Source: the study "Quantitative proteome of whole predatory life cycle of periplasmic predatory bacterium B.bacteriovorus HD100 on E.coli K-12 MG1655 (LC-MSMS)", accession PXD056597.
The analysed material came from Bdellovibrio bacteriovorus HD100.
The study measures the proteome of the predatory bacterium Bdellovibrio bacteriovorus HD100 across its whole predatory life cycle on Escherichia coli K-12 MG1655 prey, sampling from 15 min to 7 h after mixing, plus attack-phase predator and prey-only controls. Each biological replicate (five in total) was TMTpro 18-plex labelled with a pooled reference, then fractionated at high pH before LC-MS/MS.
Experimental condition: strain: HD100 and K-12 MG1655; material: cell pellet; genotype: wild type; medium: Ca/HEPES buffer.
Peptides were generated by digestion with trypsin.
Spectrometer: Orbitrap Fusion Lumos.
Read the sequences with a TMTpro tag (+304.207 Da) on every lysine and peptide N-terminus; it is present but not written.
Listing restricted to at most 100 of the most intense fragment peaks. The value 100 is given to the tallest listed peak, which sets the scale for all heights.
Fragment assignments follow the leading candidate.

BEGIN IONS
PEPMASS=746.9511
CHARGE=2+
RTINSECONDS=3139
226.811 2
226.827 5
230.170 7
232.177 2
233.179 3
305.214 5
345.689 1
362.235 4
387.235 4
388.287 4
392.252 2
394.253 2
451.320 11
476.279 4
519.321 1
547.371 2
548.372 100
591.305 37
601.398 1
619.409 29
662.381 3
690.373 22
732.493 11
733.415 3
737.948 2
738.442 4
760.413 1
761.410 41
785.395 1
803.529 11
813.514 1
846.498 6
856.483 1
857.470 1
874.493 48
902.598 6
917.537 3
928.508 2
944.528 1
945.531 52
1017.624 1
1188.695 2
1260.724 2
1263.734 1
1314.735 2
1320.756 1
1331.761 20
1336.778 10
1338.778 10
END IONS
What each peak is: 451.32 is y1, 548.37 is y2, 619.41 is y3, 732.49 is y4, 803.53 is y5, 902.60 is y6, 1017.62 is y7, 362.24 is b1, 476.28 is b2, 591.31 is b3, 690.37 is b4, 761.41 is b5, 874.49 is b6, 945.53 is b7, 601.40 is y3-H2O, 856.48 is b6-H2O, 857.47 is b6-NH3, 928.51 is b7-NH3, 662.38 is a4, 733.42 is a5, 846.50 is a6, 917.54 is a7, 737.95 is p-H2O^2, 738.44 is p-NH3^2, 305.21 is intact tag
Call: GNDVALAPK (99%)
Formula: C54[13C]14H115N13[15N]4O19
Calculated mass: 1491.8906 Da
Precursor error: -2.0 ppm
Protein match: Arginine N-succinyltransferase (astA, Q6MRF7)
Protein positions: 310-318
Organism: Bdellovibrio bacteriovorus
Measured neutral mass: 1491.888 Da
Stretches of unproven order: none